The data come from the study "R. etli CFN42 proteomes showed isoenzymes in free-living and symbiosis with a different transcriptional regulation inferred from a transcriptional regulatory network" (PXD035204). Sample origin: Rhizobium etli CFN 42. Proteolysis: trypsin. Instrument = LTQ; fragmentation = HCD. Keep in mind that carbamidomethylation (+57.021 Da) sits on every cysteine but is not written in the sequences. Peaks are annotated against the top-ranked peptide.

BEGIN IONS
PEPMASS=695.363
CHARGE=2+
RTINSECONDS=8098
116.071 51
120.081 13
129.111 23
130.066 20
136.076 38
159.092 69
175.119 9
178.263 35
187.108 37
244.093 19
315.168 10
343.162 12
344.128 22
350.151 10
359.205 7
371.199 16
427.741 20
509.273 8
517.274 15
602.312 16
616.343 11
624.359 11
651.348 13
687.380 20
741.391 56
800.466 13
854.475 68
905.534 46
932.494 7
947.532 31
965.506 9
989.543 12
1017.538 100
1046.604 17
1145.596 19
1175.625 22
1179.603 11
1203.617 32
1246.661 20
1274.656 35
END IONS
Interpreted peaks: 116.07 -> y1, 187.11 -> y2, 741.39 -> b7, 371.20 -> b7++, 854.48 -> b8, 427.74 -> b8++, 1017.54 -> b9, 509.27 -> b9++, 1203.62 -> b10, 602.31 -> b10++, 1274.66 -> b11, 989.54 -> a9, 1175.63 -> a10, 1246.66 -> a11, 350.15 -> internal YW, 136.08 -> Imm-Y, 159.09 -> Imm-W
Leading candidate: RATSPVEIYWAP (probable, 90%)
Chemical formula: C65H96N16O18; Explained intensity: 61%; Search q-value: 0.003; Source protein: 6-phosphogluconolactonase (pgl, Q2KCB7); Order not fixed by the main ion series: R1-E7